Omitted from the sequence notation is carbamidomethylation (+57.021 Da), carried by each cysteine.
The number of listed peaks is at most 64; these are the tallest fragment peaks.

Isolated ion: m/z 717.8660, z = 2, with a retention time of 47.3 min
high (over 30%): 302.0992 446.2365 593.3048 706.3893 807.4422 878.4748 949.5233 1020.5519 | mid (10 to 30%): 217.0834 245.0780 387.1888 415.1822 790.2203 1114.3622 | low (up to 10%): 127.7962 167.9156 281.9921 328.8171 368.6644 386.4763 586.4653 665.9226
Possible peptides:
* DEGIAAATIFSPSR (99%)
Mods: none | Calculated monoisotopic mass: 1433.7151 Da | Mass error: +1.7 ppm | Matched intensity: 87% | From protein: Cytosolic 5'-nucleotidase 1A (NT5C1A, Q9BXI3) | Residues: 184-197 | Taxon: Homo sapiens | Order not shown by the fragments: D1-E2, S11-R14
Ions assigned:
| m/z | ion |
|---|---|
| 217.0834 | a2 |
| 245.0780 | b2 |
| 302.0992 | b3 |
| 387.1888 | a4 |
| 415.1822 | b4 |
| 446.2365 | y4 |
| 593.3048 | y5 |
| 706.3893 | y6 |
| 807.4422 | y7 |
| 878.4748 | y8 |
| 949.5233 | y9 |
| 1020.5519 | y10 |

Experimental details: Source species: Homo sapiens. MS/MS fragmentation: HCD.